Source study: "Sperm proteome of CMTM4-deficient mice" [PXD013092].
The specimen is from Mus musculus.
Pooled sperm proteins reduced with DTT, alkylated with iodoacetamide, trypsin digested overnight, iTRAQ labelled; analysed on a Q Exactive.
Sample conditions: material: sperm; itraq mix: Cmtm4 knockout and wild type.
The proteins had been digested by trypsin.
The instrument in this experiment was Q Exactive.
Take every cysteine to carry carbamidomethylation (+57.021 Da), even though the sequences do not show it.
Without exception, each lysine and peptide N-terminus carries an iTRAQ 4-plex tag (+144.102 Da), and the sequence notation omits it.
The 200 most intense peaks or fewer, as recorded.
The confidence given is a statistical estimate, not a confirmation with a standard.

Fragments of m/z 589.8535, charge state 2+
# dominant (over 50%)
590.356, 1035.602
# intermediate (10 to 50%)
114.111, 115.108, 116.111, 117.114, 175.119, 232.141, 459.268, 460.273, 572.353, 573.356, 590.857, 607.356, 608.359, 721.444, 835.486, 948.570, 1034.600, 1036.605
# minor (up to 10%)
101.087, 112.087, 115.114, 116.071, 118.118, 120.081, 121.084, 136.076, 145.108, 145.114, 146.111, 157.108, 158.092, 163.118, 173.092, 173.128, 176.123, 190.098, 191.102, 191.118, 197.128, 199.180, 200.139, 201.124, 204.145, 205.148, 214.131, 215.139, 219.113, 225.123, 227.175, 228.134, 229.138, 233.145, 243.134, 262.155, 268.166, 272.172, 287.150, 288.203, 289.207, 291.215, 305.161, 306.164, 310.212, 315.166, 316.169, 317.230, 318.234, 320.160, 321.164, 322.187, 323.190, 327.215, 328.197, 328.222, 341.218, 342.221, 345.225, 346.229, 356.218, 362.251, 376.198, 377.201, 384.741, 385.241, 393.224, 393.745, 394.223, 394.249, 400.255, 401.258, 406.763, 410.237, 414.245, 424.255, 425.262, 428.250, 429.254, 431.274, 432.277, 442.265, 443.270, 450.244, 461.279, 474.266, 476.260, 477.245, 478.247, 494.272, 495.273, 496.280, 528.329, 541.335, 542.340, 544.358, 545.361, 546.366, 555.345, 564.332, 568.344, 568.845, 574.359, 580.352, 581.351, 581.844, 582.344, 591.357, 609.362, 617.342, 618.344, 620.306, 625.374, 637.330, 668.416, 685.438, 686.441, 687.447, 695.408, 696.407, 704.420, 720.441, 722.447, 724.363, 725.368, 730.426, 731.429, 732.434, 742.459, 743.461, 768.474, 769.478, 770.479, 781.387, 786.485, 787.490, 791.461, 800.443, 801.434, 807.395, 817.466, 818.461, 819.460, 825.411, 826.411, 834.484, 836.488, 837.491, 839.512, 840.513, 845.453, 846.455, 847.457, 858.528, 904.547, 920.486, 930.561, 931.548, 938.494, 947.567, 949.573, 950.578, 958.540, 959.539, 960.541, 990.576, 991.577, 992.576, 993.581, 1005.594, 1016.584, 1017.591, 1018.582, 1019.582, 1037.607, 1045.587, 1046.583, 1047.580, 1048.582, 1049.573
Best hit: SLNILTAFR - 99%
Mods: only the fixed ones; Elemental formula: C51[13C]3H91N14[15N]O14; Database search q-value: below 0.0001; From protein: Endoplasmic reticulum resident protein 29 (Erp29, P57759); Protein's organism: Mus musculus
Interpreted peaks: 175.119 (y1), 322.187 (y2), 393.224 (y3), 494.272 (y4), 607.356 (y5), 720.441 (y6), 834.484 (y7), 947.567 (y8), 232.141 (b1), 345.225 (b2), 459.268 (b3), 572.353 (b4), 685.438 (b5), 786.485 (b6), 157.108 (y1-H2O), 158.092 (y1-NH3), 305.161 (y2-NH3), 376.198 (y3-NH3), 476.260 (y4-H2O), 477.245 (y4-NH3), 327.215 (b2-H2O), 668.416 (b5-NH3), 768.474 (b6-H2O), 839.512 (b7-H2O), 204.145 (a1), 317.230 (a2), 431.274 (a3), 544.358 (a4), 310.212 (internal-ILT-H2O), 320.160 (internal-TAF), 328.222 (internal-ILT), 341.218 (internal-LNI), 442.265 (internal-NILT), 112.087 (immonium R-NH3), 120.081 (immonium F), 145.108 (whole tag), 114.111 (reporter), 115.108 (reporter), 115.114 (reporter), 116.111 (reporter), 117.114 (reporter), 118.118 (reporter+i), 121.084 (immonium F+i), 146.111 (whole tag+i), 176.123 (y1+i), 205.148 (a1+i), 233.145 (b1+i), 306.164 (y2-NH3+i), 318.234 (a2+i), 323.190 (y2+i), 342.221 (internal-LNI+i), 346.229 (b2+i), 432.277 (a3+i), 460.273 (b3+i), 461.279 (b3+2i)